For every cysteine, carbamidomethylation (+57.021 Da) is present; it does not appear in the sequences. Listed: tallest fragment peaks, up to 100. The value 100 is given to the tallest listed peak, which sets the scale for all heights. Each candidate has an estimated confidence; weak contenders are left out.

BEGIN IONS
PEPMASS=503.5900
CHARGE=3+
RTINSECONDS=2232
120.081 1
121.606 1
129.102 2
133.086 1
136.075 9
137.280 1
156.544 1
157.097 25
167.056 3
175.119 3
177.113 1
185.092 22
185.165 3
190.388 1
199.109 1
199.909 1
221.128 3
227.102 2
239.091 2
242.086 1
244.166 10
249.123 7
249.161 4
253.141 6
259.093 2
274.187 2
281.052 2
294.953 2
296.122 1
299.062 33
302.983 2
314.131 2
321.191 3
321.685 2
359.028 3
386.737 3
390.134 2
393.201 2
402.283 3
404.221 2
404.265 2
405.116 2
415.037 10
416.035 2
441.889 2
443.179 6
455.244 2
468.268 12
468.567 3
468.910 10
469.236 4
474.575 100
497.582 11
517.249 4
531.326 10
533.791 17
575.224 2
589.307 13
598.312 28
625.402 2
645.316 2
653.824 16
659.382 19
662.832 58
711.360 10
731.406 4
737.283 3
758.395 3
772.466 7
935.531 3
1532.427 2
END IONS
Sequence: SPEEMYIQQ(+0.98)KVR
Reliability: 0.90
Mods: deamidation on Q9
Theoretical neutral mass: 1507.7341 Da
Intensity explained: 72%
Protein match: Beta-catenin-interacting protein 1 (CTNNBIP1, Q9NSA3)
Residues: 10-21
Precursor neutral mass: 1507.748 Da
Order not fixed by the main ion series: none
Explained peaks: 136.075 immonium Y | 157.097 a2 | 175.119 y1 | 185.092 b2 | 199.109 internal PE-CO | 227.102 internal PE | 259.093 internal EE | 274.187 y2 | 296.122 b3-H2O | 314.131 b3 | 321.685 y5-NH3(2+) | 386.737 y6(2+) | 390.134 internal EEM | 402.283 y3 | 443.179 b4 | 468.268 y7(2+) | 474.575 y11(3+) | 497.582 prec-H2O(3+) | 531.326 y4 | 533.791 y8(2+) | 589.307 y9-H2O(2+) | 598.312 y9(2+) | 653.824 y10-H2O(2+) | 659.382 y5 | 662.832 y10(2+) | 711.360 y11(2+) | 737.283 b6 | 772.466 y6 | 935.531 y7

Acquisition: Sample organism: Homo sapiens. The digestion used trypsin. Fragmentation method: HCD.